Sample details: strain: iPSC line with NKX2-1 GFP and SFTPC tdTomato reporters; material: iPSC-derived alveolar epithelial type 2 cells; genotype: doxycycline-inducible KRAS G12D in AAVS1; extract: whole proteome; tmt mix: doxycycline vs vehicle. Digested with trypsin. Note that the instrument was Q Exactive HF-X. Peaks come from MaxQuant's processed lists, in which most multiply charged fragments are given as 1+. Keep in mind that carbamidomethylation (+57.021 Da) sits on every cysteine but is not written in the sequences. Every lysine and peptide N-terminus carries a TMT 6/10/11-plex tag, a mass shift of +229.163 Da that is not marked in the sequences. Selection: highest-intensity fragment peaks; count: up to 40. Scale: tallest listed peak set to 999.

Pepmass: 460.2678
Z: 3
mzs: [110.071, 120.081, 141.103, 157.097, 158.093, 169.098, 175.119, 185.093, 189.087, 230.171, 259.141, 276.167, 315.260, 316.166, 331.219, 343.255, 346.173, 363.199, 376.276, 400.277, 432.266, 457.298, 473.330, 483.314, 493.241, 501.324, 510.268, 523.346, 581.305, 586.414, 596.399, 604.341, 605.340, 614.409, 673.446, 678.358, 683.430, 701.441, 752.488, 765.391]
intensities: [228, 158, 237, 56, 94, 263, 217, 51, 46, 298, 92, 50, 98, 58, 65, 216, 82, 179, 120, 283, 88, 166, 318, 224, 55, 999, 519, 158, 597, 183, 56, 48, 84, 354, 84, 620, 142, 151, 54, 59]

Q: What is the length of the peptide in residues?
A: 11 residues long.

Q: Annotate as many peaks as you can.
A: 175.119 y1 +R, 276.167 y2 +T, 363.199 y3 +S, 510.268 y4 +F, 581.305 y5 +A, 678.358 y6 +P, 765.391 y7 +S, 343.255 b1 +L, 400.277 b2 +G, 501.324 b3 +T, 614.409 b4 +L, 701.441 b5 +S, 158.093 y1-NH3, 259.141 y2-NH3, 346.173 y3-NH3, 493.241 y4-NH3, 483.314 b3-H2O, 596.399 b4-H2O, 683.430 b5-H2O, 315.260 a1, 473.330 a3, 586.414 a4, 673.446 a5, 141.103 PA-CO internal, 157.097 SP-CO internal, 169.098 PA internal, 185.093 SP internal, 189.087 ST internal, 316.166 PAF internal, 120.081 imm(F), 230.171 intact tag

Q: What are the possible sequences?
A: LGTLSPAFSTR - confident, 99%

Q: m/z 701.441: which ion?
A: The signal at m/z 701.441 corresponds to b5, namely the first 5 residues (LGTLS), charge 1+.

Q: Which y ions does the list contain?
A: y1, y2, y3, y4, y5, y6 and y7.